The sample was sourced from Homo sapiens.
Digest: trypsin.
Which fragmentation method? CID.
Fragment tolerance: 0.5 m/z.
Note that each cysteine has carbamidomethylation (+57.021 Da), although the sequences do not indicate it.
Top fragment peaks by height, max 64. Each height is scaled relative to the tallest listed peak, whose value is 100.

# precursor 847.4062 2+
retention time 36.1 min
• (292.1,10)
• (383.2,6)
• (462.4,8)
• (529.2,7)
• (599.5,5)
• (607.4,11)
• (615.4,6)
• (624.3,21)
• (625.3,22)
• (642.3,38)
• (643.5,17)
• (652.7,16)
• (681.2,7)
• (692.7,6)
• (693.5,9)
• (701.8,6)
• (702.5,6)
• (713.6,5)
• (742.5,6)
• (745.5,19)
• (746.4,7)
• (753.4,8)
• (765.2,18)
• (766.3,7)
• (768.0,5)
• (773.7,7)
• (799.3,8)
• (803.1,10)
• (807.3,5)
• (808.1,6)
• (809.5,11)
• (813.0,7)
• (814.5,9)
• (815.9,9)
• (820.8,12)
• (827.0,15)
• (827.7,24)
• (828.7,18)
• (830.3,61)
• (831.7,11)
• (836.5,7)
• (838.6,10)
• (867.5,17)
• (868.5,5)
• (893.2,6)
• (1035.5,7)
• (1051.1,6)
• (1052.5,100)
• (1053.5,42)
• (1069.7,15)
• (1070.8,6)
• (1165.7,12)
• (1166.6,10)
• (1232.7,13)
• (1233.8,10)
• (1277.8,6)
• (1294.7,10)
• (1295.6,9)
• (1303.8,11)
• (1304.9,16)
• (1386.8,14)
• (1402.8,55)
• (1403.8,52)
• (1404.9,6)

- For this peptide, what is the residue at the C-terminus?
  That is glutamate (E).

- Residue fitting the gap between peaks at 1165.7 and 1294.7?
  Spacing 129.0 -> glutamate (E), residue mass 129.0.

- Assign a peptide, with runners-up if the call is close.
  GTIQELGQNQYAVSGE (0.99)

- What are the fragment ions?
  y3 292.1; b4-NH3 383.2; y5 462.4; b5 529.2; y6-H2O 607.4; b6-H2O 624.3; y6 625.3; b6 642.3; b6+i 643.5; y7 753.4; b8-H2O 809.5; b8 827.7; prec-H2O(2+) 838.6; y8 867.5; y8+i 868.5; y10-NH3 1035.5; y10 1052.5; y10+i 1053.5; b10 1069.7; b10+i 1070.8; y11 1165.7; y11+i 1166.6; b11 1232.7; b11+i 1233.8; y12 1294.7; y12+i 1295.6; b12 1303.8; b13 1402.8; b13+i 1403.8